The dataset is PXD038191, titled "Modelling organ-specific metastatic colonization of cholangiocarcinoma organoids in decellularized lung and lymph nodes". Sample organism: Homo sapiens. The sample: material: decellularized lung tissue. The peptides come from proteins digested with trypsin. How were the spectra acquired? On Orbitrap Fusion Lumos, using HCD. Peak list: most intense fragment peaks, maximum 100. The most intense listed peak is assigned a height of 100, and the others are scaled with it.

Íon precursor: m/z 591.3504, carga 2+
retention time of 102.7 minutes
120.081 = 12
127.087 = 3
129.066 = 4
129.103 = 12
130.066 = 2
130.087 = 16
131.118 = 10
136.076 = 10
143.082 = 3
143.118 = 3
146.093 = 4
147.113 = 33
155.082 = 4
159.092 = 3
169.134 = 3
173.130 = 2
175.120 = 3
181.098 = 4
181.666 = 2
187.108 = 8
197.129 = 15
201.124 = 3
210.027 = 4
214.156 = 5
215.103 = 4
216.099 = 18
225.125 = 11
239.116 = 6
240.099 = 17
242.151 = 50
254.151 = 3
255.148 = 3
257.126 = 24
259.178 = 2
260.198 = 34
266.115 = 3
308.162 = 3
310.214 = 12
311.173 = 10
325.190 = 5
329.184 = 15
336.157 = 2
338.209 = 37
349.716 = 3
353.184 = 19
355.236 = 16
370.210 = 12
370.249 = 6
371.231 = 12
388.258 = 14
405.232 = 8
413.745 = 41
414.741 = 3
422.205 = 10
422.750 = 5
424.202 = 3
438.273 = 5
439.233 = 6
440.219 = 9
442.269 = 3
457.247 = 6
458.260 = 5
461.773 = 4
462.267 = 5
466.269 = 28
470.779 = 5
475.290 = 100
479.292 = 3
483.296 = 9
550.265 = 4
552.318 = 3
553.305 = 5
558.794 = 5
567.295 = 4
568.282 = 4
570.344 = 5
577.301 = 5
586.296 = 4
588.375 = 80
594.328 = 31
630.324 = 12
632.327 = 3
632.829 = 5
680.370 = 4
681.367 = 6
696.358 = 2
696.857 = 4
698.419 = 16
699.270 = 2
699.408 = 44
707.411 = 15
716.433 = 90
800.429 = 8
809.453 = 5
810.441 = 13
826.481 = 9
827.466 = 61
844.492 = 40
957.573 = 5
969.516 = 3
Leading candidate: [Gln->pyro-Glu]-QLLQQLSQIK - 99%
PTMs: cyclisation to pyroglutamate on the N-terminus
Chemical formula: C53H92N14O16
Mass error: +4.0 ppm
Matched intensity: 76%
Bonds covered: 8 of 9
From protein: Collagen alpha-5(VI) chain (COL6A5, A8TX70)
Residues: 1824-1833
Stretches of unproven order: Q1-L2
What each peak is:
| m/z | ion |
|---|---|
| 129.103 | y1-H2O |
| 130.087 | y1-NH3 |
| 147.113 | y1 |
| 173.130 | internal LS-CO |
| 197.129 | a2 |
| 201.124 | internal LS |
| 214.156 | internal LQ-CO |
| 216.099 | internal SQ |
| 225.125 | b2 |
| 242.151 | internal LQ |
| 257.126 | internal QQ |
| 260.198 | y2 |
| 310.214 | a3 |
| 311.173 | internal QLS-H2O |
| 329.184 | internal QLS |
| 338.209 | b3 |
| 349.716 | y6-H2O(2+) |
| 355.236 | internal LLQ |
| 370.210 | internal LQQ |
| 370.249 | y3-H2O |
| 371.231 | y3-NH3 |
| 388.258 | y3 |
| 413.745 | y7-H2O(2+) |
| 422.750 | y7(2+) |
| 438.273 | a4 |
| 442.269 | internal LSQI |
| 458.260 | y4-NH3 |
| 466.269 | b4 |
| 470.779 | y8-NH3(2+) |
| 475.290 | y4 |
| 479.292 | y8(2+) |
| 483.296 | internal LLQQ |
| 577.301 | b5-NH3 |
| 588.375 | y5 |
| 594.328 | b5 |
| 698.419 | y6-H2O |
| 699.408 | y6-NH3 |
| 707.411 | b6 |
| 716.433 | y6 |
| 826.481 | y7-H2O |
| 827.466 | y7-NH3 |
| 844.492 | y7 |
| 957.573 | y8 |